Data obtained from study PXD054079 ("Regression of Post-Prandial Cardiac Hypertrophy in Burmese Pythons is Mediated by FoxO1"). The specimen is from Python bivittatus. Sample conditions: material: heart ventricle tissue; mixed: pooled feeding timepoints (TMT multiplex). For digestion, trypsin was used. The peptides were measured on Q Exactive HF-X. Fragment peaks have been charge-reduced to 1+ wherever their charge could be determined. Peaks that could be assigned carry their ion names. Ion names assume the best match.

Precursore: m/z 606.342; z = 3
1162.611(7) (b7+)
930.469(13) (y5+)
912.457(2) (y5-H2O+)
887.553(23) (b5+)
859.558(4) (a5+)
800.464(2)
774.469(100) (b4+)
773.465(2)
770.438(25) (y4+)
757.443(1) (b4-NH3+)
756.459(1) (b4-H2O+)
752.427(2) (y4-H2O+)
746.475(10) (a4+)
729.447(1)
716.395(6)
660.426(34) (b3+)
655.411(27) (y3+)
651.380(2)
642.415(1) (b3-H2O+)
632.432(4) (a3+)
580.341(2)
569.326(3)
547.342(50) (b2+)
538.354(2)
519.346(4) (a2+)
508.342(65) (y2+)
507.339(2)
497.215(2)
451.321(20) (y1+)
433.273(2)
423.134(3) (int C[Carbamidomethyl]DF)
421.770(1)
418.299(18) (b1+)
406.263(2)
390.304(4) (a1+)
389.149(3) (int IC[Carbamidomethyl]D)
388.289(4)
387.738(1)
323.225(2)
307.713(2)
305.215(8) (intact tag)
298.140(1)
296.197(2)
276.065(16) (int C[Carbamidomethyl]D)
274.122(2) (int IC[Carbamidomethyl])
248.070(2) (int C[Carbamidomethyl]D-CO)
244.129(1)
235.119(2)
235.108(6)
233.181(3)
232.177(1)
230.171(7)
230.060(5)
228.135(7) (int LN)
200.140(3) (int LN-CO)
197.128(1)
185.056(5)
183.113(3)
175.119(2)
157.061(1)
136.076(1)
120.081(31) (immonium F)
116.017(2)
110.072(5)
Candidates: {"[TMTpro]-LELNIC[Carbamidomethyl]DFGK[TMTpro]": "high, 99%"}
Chemical formula: C69[13C]14H135N15[15N]4O23S | Calculated mass: 1816.0050 Da | Bond coverage: 9 of 9 | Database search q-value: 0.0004 | From protein: Complex I assembly factor ACAD9, mitochondrial (ACAD9, A0A9F2R193) | Organism: Python bivittatus | Precursor neutral mass: 1816.004 Da | Order taken from the database: none